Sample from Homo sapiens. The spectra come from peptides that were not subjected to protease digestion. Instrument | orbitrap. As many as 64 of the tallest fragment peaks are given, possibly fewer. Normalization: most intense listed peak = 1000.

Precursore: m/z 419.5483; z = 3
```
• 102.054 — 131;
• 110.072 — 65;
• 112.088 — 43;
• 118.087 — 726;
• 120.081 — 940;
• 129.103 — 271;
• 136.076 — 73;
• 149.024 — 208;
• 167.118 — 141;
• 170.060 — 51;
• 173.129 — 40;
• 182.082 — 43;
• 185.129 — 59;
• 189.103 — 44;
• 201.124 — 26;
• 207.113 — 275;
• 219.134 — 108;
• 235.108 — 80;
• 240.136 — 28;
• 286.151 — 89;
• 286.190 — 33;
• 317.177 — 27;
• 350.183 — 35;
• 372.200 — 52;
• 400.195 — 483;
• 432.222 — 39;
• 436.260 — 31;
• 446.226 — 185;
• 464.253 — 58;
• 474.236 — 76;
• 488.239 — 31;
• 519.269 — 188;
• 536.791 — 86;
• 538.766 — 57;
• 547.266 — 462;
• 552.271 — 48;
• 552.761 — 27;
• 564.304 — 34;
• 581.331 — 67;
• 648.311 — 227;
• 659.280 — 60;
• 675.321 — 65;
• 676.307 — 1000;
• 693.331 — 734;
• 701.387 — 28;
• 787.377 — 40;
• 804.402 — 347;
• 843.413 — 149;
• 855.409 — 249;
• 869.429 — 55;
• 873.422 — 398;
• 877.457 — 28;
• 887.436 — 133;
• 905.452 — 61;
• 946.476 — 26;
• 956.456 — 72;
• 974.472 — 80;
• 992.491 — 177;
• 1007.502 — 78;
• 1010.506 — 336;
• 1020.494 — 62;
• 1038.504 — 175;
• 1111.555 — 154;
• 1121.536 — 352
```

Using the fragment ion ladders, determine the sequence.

Taking the precursor at m/z 419.5483 with its charge of 3+, we get a neutral mass of 1255.623 Da.

y series, C-terminal end first, starting from the mass of water plus a proton (19.018):
y1 118.087: +99.069 = V
y2 219.134: +101.047 = T
y ion 581.331: +362.197 = a gap, left open
Between the last y ion and the whole peptide (MH+): 675.30 = a gap, left open

b ions: N-terminus first, starting mass one proton (1.007):
b2 286.151: +285.144 = a gap that may be E + R, or V + W (this step gives no order)
b3 400.195: +114.044 = N
b4 547.266: +147.071 = F
b5 676.307: +129.041 = E
b6 804.402: +128.095 = K
b8 1038.504: +234.102 = a gap that may be A + Y, or F + S, or H + P (this step gives no order)
Difference between MH+ less water and the last b ion: 200.12 = a gap that may be L/I + S, or T + V (this step gives no order)

That gives [gap 285.144]NFEK[gap 234.102]TV; these steps do not settle the rest.

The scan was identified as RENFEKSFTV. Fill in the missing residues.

RE accounts for the 285.144 gap (calc. 285.144).
SF accounts for the 234.102 gap (calc. 234.100).
The peptide's calculated mass is 1255.620 Da.

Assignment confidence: confident, 99%
Matched peaks: 102.05 [immonium E], 112.09 [immonium R-NH3], 118.09 [y(1)], 120.08 [immonium F], 201.12 [y(2)-H2O], 207.11 [int SF-CO], 219.13 [y(2)], 235.11 [int SF], 286.15 [b(2)], 372.20 [a(3)], 400.20 [b(3)], 464.25 [int KSFT], 519.27 [a(4)], 547.27 [b(4)], 564.30 [y(5)-NH3], 581.33 [y(5)], 648.31 [a(5)], 659.28 [b(5)-NH3], 676.31 [b(5)], 787.38 [b(6)-NH3], 804.40 [b(6)], 873.42 [b(7)-H2O], 1010.51 [a(8)], 1020.49 [b(8)-H2O], 1038.50 [b(8)], 1121.54 [b(9)-H2O]